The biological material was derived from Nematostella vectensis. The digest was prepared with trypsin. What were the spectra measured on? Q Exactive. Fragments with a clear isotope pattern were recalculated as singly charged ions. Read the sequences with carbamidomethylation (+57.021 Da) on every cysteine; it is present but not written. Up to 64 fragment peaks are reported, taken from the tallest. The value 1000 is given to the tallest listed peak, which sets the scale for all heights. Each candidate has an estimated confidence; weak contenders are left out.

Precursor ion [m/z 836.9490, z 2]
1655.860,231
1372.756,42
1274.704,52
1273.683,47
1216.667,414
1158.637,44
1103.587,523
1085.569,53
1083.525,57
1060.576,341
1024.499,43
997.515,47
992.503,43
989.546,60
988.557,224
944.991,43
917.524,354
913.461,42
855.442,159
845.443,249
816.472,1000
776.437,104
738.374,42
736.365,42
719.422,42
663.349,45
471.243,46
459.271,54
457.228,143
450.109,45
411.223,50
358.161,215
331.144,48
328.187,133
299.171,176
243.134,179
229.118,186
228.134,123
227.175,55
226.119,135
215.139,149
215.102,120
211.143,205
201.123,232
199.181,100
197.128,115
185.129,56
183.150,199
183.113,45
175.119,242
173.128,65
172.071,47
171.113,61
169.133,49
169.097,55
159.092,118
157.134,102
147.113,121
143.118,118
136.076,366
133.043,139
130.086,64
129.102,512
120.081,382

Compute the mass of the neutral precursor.
It comes to 1671.883 Da, via (m/z − 1.00728) × 2.

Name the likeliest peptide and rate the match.
VDLELDATPFLGNIR 0.99

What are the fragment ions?
175.119 is y1, 459.271 is y4, 719.422 is y6, 816.472 is y7, 917.524 is y8, 988.557 is y9, 1103.587 is y10, 1216.667 is y11, 215.102 is b2, 328.187 is b3, 457.228 is b4, 1085.569 is y10-H2O, 738.374 is b7-H2O, 1083.525 is b10-H2O, 358.161 is internal-DLE, 471.243 is internal-DLEL, 120.081 is immonium F